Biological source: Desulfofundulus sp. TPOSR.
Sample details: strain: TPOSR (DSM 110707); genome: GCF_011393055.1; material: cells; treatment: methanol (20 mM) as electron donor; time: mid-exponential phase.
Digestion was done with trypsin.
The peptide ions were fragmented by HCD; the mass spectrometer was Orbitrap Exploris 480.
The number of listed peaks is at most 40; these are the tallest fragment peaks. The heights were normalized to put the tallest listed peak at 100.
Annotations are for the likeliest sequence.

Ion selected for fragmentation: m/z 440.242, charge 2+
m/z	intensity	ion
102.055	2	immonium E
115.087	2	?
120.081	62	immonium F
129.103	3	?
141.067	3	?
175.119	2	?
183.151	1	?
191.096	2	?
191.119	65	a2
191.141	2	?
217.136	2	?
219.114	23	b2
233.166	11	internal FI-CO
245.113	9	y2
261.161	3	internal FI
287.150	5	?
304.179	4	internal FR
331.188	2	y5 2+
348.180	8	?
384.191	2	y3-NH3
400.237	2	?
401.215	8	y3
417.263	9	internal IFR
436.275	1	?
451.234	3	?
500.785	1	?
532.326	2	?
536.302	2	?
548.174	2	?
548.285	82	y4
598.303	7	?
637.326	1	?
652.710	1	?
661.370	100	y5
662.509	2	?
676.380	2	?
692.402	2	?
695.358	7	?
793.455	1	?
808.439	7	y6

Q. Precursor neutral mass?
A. 878.469 Da; that is (m/z − 1.00728) times 2.

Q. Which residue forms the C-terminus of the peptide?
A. Glutamate, symbol E.

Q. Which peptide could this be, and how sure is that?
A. AFIFRPE
How sure: 0.99
Could also be: none

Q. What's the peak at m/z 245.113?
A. The peak at m/z 245.113 is y2: the last 2 residues (PE), charge 1+.

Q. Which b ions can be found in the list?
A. b2.

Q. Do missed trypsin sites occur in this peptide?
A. None.